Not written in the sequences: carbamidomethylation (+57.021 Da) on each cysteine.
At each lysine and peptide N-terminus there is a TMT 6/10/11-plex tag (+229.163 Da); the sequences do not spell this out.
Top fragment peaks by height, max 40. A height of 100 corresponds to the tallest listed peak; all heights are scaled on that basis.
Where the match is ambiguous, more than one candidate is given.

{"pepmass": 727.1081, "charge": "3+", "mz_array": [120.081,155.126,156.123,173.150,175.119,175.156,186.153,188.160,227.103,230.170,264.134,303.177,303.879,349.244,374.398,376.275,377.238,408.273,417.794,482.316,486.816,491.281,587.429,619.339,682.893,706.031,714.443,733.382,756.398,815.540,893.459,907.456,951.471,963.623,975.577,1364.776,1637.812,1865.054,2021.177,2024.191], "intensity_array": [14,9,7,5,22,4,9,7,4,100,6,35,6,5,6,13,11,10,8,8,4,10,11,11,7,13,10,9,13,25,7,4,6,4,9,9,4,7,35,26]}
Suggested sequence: no peptide assigned

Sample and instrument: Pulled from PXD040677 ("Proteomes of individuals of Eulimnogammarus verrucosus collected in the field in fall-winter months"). Recorded for this sample: organism: Eulimnogammarus verrucosus; material: whole body; setting: lake littoral, field collected. The proteins underwent trypsin digestion. Spectra were acquired on Q Exactive HF. Fragment m/z values are singly charged equivalents where a charge could be assigned, and as recorded otherwise.